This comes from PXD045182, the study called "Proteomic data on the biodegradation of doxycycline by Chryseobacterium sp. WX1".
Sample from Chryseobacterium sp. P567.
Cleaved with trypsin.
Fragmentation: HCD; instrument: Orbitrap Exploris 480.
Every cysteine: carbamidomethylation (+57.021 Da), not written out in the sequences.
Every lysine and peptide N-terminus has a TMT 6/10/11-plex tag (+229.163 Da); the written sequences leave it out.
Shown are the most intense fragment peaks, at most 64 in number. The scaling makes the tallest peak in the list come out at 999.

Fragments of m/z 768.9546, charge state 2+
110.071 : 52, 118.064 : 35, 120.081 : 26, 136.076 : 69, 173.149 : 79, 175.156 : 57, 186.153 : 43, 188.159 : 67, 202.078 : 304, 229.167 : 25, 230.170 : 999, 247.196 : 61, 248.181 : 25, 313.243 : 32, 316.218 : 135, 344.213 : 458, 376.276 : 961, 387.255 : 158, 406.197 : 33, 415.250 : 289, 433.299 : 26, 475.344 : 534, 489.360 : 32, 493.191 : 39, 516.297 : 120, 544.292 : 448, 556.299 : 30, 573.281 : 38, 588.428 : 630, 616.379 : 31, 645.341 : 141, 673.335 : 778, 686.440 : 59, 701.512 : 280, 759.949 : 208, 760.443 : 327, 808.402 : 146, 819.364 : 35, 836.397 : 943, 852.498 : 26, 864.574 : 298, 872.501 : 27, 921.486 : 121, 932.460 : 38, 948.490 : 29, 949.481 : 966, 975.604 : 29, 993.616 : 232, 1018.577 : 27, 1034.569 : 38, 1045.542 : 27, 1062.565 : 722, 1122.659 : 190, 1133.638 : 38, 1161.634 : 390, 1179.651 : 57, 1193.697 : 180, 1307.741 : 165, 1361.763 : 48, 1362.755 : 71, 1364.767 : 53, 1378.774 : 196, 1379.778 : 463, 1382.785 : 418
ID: NAEEYILVK
Estimated confidence: 99%
Mods: only the fixed ones
Elemental formula: C65[13C]8H119N13[15N]2O20
Intensity explained: 81%
Order taken from the database: none
Fragment annotation: 136.076 [Imm-Y], 230.170 [whole tag], 316.218 [a1], 344.213 [b1], 376.276 [y1], 387.255 [a2], 406.197 [EYI internal], 415.250 [b2], 475.344 [y2], 493.191 [AEEY internal], 516.297 [a3], 544.292 [b3], 588.428 [y3], 645.341 [a4], 673.335 [b4], 701.512 [y4], 759.949 [parent-H2O 2+], 760.443 [parent-NH3 2+], 808.402 [a5], 819.364 [b5-NH3], 836.397 [b5], 864.574 [y5], 921.486 [a6], 932.460 [b6-NH3], 949.481 [b6], 975.604 [y6-H2O], 993.616 [y6], 1034.569 [a7], 1045.542 [b7-NH3], 1062.565 [b7], 1122.659 [y7], 1133.638 [a8], 1161.634 [b8], 1193.697 [y8]